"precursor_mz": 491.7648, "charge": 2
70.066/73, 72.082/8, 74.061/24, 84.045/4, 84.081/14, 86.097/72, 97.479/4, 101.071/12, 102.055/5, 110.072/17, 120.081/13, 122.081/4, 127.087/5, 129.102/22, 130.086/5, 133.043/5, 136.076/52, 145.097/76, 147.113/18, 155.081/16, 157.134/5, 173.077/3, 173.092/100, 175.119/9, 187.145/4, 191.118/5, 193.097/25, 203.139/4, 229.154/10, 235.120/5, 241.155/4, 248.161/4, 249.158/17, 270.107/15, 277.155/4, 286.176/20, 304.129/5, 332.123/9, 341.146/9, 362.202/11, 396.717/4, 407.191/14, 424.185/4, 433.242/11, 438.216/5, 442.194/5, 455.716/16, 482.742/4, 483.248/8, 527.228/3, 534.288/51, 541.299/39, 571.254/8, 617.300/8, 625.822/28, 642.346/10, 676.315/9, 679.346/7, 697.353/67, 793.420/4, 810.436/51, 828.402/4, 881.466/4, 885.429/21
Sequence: TALYTANTK
Estimated confidence: secure
Modified residues: none | Elemental formula: C43H71N11O15 | Calculated mass: 981.5131 Da | Matched intensity: 60% | Protein match: Zinc finger CCHC domain-containing protein 14 (ZCCHC14, Q8WYQ9) | Position in protein: 674-682 | Organism: Homo sapiens | Observed mass: 981.515 Da
Peak identities:
m/z 147.113: y1
m/z 248.161: y2
m/z 362.202: y3
m/z 433.242: y4
m/z 534.288: y5
m/z 697.353: y6
m/z 810.436: y7
m/z 881.466: y8
m/z 173.092: b2
m/z 286.176: b3
m/z 129.102: y1-H2O
m/z 130.086: y1-NH3
m/z 679.346: y6-H2O
m/z 396.717: y7-H2O++
m/z 155.081: b2-H2O
m/z 74.061: a1
m/z 145.097: a2
m/z 483.248: p-NH3++
m/z 249.158: int LY-CO
m/z 277.155: int LY
m/z 84.081: Imm-K-NH3
m/z 86.097: Imm-L/I
m/z 136.076: Imm-Y

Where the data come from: Species sampled: Homo sapiens. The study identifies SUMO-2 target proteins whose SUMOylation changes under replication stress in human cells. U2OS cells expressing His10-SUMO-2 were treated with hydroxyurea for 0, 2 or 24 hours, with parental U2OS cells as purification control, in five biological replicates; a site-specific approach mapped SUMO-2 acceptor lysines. Experimental condition: strain: U2OS; extract: His10-SUMO-2 conjugate purification (denaturing). Proteolytic enzyme: trypsin. Fragmentation by HCD.